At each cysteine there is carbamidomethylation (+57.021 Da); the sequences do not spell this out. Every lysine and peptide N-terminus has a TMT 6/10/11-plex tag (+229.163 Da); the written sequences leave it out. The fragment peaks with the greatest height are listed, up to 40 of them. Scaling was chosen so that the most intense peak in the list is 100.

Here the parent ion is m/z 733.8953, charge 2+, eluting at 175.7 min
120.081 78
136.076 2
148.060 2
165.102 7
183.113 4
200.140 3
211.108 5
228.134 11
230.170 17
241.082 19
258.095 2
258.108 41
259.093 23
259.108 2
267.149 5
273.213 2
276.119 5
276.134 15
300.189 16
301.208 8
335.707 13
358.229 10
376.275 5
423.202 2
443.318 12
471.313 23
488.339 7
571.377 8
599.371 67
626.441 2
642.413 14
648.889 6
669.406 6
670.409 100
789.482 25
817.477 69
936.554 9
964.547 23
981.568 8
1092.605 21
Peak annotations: 148.06 -> y1; 276.12 -> y2; 301.21 -> b1; 358.23 -> b2; 471.31 -> b3; 599.37 -> b4; 670.41 -> b5; 817.48 -> b6; 964.55 -> b7; 1092.61 -> b8; 258.11 -> y2-H2O; 259.09 -> y2-NH3; 273.21 -> a1; 443.32 -> a3; 571.38 -> a4; 642.41 -> a5; 789.48 -> a6; 936.55 -> a7; 200.14 -> int. QV-CO; 228.13 -> int. QV; 276.13 -> int. FQ; 423.20 -> int. FFQ; 120.08 -> immonium F; 230.17 -> cleaved tag
Potential peptides:
#1 AGLQAFFQVQE | high
Modifications: only the fixed ones; Calculated mass: 1465.7768 Da; Protein: Ceruloplasmin (CP, P00450); Position in protein: 346-356; Termini: one end was not made by the enzyme; Residues whose order the peaks leave open: none

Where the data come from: Source organism: Homo sapiens. The digest was prepared with trypsin. Recorded with HCD fragmentation (instrument: Q Exactive).